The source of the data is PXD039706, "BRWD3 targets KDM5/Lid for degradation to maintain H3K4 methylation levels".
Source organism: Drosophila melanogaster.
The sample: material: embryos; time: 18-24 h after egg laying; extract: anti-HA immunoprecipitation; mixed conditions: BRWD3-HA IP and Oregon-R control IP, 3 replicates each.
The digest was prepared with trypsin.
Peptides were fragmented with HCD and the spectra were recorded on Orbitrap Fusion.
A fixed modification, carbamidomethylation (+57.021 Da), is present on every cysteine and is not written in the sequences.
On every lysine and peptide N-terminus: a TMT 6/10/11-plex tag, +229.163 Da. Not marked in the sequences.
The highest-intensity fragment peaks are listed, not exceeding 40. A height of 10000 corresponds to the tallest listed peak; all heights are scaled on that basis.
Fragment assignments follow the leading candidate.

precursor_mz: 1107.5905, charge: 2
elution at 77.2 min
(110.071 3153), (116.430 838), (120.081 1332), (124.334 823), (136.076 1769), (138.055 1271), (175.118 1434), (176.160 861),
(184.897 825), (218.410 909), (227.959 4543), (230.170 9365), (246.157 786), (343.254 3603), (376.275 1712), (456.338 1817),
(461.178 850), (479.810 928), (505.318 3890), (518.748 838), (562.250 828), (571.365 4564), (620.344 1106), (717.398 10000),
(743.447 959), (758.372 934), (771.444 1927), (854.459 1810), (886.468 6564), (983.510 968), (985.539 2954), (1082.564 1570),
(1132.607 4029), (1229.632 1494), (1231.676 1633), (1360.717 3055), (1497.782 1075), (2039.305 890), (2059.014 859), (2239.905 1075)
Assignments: {"376.275": "y(1)", "505.318": "y(2)", "620.344": "y(3)", "717.398": "y(4)", "854.459": "y(5)", "1082.564": "y(7)", "1229.632": "y(8)", "343.254": "b(1)", "456.338": "b(2)", "571.365": "b(3)", "771.444": "b(5)", "886.468": "b(6)", "985.539": "b(7)", "1132.607": "b(8)", "1231.676": "b(9)", "1360.717": "b(10)", "1497.782": "b(11)", "743.447": "a(5)", "110.071": "H immonium", "120.081": "F immonium", "230.170": "whole tag"}
Ranked matches: {"LLDAEDVFVEHPDEK": 0.99}
Chemical formula: C94[13C]8H158N20[15N]2O32 | Error: +1.9 ppm | Share of listed intensity explained: 75% | Bond coverage: 13 of 14 | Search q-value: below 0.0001 | Species: Drosophila melanogaster | Observed mass: 2213.166 Da